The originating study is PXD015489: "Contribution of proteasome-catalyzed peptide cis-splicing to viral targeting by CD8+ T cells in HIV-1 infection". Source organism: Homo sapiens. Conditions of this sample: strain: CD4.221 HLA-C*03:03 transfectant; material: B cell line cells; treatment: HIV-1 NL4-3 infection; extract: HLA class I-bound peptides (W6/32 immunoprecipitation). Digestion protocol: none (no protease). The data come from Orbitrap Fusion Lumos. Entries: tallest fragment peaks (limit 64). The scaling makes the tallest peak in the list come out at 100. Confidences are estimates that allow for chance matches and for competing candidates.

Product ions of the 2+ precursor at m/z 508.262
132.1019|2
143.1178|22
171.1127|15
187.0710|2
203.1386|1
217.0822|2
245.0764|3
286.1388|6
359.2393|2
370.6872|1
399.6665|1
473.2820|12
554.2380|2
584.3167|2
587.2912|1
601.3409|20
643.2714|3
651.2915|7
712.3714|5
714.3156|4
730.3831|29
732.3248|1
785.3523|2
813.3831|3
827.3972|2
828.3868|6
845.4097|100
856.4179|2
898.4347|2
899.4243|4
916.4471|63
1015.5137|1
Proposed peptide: VADEQNRAL [99%]
PTMs: none | Matched intensity: 93% | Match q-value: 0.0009 | Organism: Homo sapiens
Assignments: 845.41 -> y7, 916.45 -> y8, 730.38 -> y6, 143.12 -> a2, 601.34 -> y5, 171.11 -> b2, 473.28 -> y4, 286.14 -> b3, 828.39 -> y7-NH3, 712.37 -> y6-H2O, 899.42 -> y8-NH3, 245.08 -> internal DE, 813.38 -> b7, 827.40 -> y7-H2O, 217.08 -> internal DE-CO, 584.32 -> y5-NH3, 898.43 -> y8-H2O, 359.24 -> y3, 132.10 -> y1, 187.07 -> internal AD, 203.14 -> y2, 1015.51 -> p